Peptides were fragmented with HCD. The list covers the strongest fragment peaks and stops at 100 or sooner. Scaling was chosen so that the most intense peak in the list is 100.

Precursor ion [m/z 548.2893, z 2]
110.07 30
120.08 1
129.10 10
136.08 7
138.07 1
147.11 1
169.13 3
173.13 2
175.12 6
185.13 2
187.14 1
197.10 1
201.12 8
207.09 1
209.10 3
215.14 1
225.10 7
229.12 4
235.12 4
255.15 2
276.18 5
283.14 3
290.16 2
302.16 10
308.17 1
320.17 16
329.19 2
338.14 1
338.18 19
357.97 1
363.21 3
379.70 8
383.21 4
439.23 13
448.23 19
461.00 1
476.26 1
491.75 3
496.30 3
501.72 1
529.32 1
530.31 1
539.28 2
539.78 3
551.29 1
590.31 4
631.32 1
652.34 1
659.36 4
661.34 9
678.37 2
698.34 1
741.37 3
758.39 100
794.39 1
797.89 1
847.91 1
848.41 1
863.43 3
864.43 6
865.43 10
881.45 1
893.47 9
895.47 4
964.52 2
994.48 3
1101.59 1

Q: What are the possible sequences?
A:
#1 LSHPANFGPR (99%)

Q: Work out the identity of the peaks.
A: 110.07 is immonium H | 120.08 is immonium F | 173.13 is a2+ | 175.12 is y1+ | 197.10 is internal-SH-CO | 201.12 is b2+ | 207.09 is internal-SH-H2O | 225.10 is internal-SH | 235.12 is internal-HP | 255.15 is y2-NH3+ | 283.14 is internal-PAN | 320.17 is b3-H2O+ | 329.19 is y3+ | 338.18 is b3+ | 379.70 is y7++ | 448.23 is y8++ | 476.26 is y4+ | 491.75 is y9++ | 539.28 is parent-H2O++ | 539.78 is parent-H2O++ 13C | 590.31 is y5+ | 661.34 is y6+ | 741.37 is y7-NH3+ | 758.39 is y7+
Likely also present: GDKPVTYEEAHAPHYIAHR, 4+, precursor 548.52. Ions: 383.21 is y3+ | 496.30 is y4+ | 659.36 is y5+ | 893.47 is y7+ | 964.52 is y8+